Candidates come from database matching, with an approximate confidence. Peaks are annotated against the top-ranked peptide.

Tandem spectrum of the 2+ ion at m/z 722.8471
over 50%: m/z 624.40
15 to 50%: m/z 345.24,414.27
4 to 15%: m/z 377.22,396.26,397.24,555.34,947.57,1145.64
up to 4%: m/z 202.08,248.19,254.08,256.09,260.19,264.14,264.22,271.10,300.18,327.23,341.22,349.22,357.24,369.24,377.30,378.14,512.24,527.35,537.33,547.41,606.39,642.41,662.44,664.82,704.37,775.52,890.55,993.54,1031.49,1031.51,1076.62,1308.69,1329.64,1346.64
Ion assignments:
m/z 264.22: y2
m/z 377.30: y3
m/z 547.41: y5
m/z 662.44: y6
m/z 775.52: y7
m/z 890.55: y8
m/z 947.57: y9
m/z 1076.62: y10
m/z 202.08: b2
m/z 1145.64: y11-H3PO4
m/z 271.10: b3-H3PO4
Leading candidate: SNS[+79.9663]EGDLDGLILK[+4.0251] (85%)
PTMs: phosphorylation on S3 and a SILAC label on K13
Precursor error: +0.0 ppm
Explained intensity: 13%
Protein: Zinc finger protein 84 (ZNF84, P51523)
Organism: Homo sapiens
Neutral mass: 1443.680 Da
Stretches of unproven order: S1-N2, G9-L10, L12-K13

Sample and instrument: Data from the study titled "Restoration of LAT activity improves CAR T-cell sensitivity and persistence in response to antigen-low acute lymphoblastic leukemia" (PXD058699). organism=Homo sapiens. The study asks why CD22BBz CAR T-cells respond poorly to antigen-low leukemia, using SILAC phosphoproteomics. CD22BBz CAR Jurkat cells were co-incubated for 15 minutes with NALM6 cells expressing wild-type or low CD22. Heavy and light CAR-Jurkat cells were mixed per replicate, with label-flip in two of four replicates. For digestion, trypsin was used. These spectra were measured on Q Exactive HF-X. Multiply charged fragments may be listed at their singly charged m/z, since the data were charge-deconvoluted.